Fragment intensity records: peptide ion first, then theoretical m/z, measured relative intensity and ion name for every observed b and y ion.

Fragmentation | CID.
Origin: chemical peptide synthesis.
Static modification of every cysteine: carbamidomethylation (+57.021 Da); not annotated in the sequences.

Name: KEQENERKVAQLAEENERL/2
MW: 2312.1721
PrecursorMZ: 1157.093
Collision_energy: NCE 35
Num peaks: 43
386.203 1 b3
417.246 2 y3
515.246 2 b4
531.289 18 y4
551.280 1 y9 2+
571.302 1 b9 2+
629.289 2 b5
636.333 1 y11 2+
660.331 25 y5
670.849 1 b11 2+
700.381 1 y12 2+
727.392 1 b12 2+
758.332 6 b6
778.431 14 y13 2+
789.374 6 y6
827.431 3 b14 2+
842.952 5 y14 2+
860.411 16 y7
899.974 34 y15 2+
914.433 13 b7
948.974 4 b16 2+
964.495 9 y16 2+
973.495 14 y8
1013.495 8 b17 2+
1028.525 64 y17 2+
1042.528 14 b8
1093.046 37 y18 2+
1101.553 100 y9
1141.596 6 b9
1172.591 23 y10
1212.633 8 b10
1271.659 20 y11
1340.692 8 b11
1399.754 33 y12
1453.776 7 b12
1524.813 7 b13
1555.855 12 y13
1653.855 31 b14
1684.898 1 y14
1782.898 21 b15
1798.941 1 y15
1896.941 4 b16
1927.983 1 y16

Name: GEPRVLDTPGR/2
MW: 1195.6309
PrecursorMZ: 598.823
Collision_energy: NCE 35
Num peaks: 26
175.119 2 y1
187.071 1 b2
232.140 1 y2
270.150 1 b5 2+
273.138 1 y5 2+
284.124 1 b3
329.193 2 y3
379.214 1 y7 2+
384.206 1 b7 2+
430.241 64 y4
440.225 1 b4
457.264 1 y8 2+
483.256 1 b9 2+
505.791 100 y9 2+
539.294 1 b5
545.268 2 y5
570.312 2 y10 2+
652.378 1 b6
658.352 1 y6
757.420 3 y7
767.405 67 b7
868.452 2 b8
913.521 1 y8
965.505 1 b9
1022.527 2 b10
1139.617 1 y10

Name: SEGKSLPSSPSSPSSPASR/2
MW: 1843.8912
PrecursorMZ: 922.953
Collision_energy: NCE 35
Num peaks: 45
274.103 1 b3
333.188 1 y3
402.198 2 b4
430.241 4 y4
437.219 1 b9 2+
438.215 1 y9 2+
485.746 1 b10 2+
486.741 1 y10 2+
489.230 4 b5
517.273 2 y5
529.262 1 b11 2+
530.257 1 y11 2+
572.778 1 b12 2+
602.314 21 b6
604.305 1 y6
622.299 1 y13 2+
664.820 1 b14 2+
678.841 1 y14 2+
699.367 1 b7
701.358 13 y7
708.336 1 b15 2+
786.399 3 b8
786.405 3 y16 2+
788.390 3 y8
792.381 1 b17 2+
814.916 25 y17 2+
835.897 1 b18 2+
873.431 12 b9
875.422 4 y9
879.437 5 y18 2+
970.484 1 b10
972.474 26 y10
1057.516 1 b11
1059.506 7 y11
1144.548 6 b12
1146.539 4 y12
1241.601 1 b13
1243.591 100 y13
1328.633 1 b14
1356.675 8 y14
1415.665 3 b15
1443.707 11 y15
1512.718 1 b16
1628.824 1 y17
1670.787 1 b18

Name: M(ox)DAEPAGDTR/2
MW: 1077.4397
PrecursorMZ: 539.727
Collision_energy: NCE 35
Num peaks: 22
175.119 2 y1
260.130 1 y5 2+
263.070 15 b2
276.167 15 y2
308.656 2 y6 2+
334.107 17 b3
373.177 1 y7 2+
391.194 2 y3
408.696 1 y8 2+
448.215 5 y4
463.149 56 b4
466.209 2 y9 2+
519.252 6 y5
560.202 1 b5
616.305 100 y6
631.239 3 b6
688.261 1 b7
745.348 24 y7
803.288 13 b8
816.385 12 y8
904.335 1 b9
931.412 2 y9

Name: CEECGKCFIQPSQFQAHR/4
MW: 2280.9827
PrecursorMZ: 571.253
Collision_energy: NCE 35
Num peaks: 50
171.096 3 y4 3+
175.119 3 y1
192.111 1 y3 2+
220.119 1 y5 3+
256.140 2 y4 2+
290.081 20 b2
291.816 4 y7 3+
312.178 5 y2
324.167 5 y8 3+
329.675 8 y5 2+
366.853 8 y9 3+
383.215 26 y3
393.704 7 y6 2+
419.123 15 b3
437.220 9 y7 2+
453.570 10 y11 3+
485.746 100 y8 2+
506.914 14 y12 3+
511.274 20 y4
536.188 45 b8 2+
549.612 41 y13 3+
568.619 1 y14 3+
579.154 4 b4
592.730 15 b9 2+
606.318 23 y10 2+
621.963 32 y15 3+
636.175 4 b5
656.760 35 b10 2+
658.342 36 y5
664.977 42 y16 3+
679.852 17 y11 2+
703.298 3 b17 3+
705.286 7 b11 2+
707.991 3 y17 3+
759.867 17 y12 2+
764.270 14 b6
786.401 24 y6
812.831 8 b13 2+
823.915 1 y13 2+
873.433 3 y7
886.365 1 b14 2+
924.301 1 b7
932.441 6 y15 2+
950.395 1 b15 2+
970.485 16 y8
1054.443 2 b17 2+
1071.369 3 b8
1098.544 2 y9
1184.453 3 b9
1312.512 6 b10

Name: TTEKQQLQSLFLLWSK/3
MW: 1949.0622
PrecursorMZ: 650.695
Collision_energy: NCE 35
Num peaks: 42
203.103 3 b2
234.145 9 y2
267.158 1 y4 2+
323.700 2 y5 2+
332.145 2 b3
358.682 2 b6 2+
397.234 5 y6 2+
415.224 8 b7 2+
420.224 60 y3
453.776 4 y7 2+
460.240 4 b4
479.254 23 b8 2+
497.292 7 y8 2+
522.770 21 b9 2+
533.308 35 y4
561.321 35 y9 2+
579.312 27 b10 2+
588.299 7 b5
617.863 9 y10 2+
646.392 7 y5
652.846 1 b11 2+
709.388 45 b12 2+
716.357 14 b6
745.922 2 y12 2+
765.930 67 b13 2+
793.461 100 y6
809.969 6 y13 2+
829.441 16 b7
858.970 30 b14 2+
874.491 50 y14 2+
902.486 16 b15 2+
906.545 17 y7
925.015 3 y15 2+
957.500 6 b8
993.577 39 y8
1044.532 2 b9
1121.635 12 y9
1157.616 2 b10
1234.719 1 y10
1304.684 1 b11
1362.778 1 y11
1530.853 1 b13